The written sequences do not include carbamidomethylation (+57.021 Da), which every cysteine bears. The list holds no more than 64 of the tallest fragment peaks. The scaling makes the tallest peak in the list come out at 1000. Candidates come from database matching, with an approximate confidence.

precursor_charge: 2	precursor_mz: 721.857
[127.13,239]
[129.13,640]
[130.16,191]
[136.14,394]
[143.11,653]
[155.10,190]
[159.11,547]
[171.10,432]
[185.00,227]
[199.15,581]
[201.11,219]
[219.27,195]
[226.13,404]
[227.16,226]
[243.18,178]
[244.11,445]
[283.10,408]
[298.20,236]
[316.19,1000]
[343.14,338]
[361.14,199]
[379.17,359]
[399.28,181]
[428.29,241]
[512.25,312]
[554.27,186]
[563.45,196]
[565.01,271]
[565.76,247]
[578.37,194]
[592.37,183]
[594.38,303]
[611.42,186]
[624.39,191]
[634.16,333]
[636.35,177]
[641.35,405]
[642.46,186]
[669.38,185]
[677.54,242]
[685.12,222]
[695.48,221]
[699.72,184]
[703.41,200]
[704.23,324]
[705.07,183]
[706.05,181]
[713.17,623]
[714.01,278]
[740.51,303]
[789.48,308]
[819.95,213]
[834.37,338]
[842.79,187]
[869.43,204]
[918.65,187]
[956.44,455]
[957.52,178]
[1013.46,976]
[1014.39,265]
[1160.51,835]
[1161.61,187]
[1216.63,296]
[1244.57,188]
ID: GPQFGSEVELRHS (0.99)
Modifications: none; Theoretical neutral mass: 1441.6950 Da; Cleavages seen: 11 of 12; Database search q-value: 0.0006; Precursor neutral mass: 1441.699 Da
Peak labels:
1013.46	y9
1160.51	y10
713.17	prec-H2O²⁺
956.44	y8
283.10	b3
641.35	y5
512.25	y4
740.51	y6
1014.39	y9+i
127.13	a2
869.43	y7
703.41	b7
155.10	b2
1161.61	y10+i
642.46	y5+i
669.38	b12²⁺
399.28	y3
243.18	y2
957.52	y8+i

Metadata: Material from Sus scrofa domesticus was analysed. The sample: strain: Duroc; material: seminal plasma extracellular vesicles; method: nano-LC C18, Orbitrap Fusion Lumos, positive mode, data-dependent acquisition. The peptides result from digestion with trypsin. Which fragmentation method? HCD. Fragment masses are of low resolution, good to about 0.5 m/z.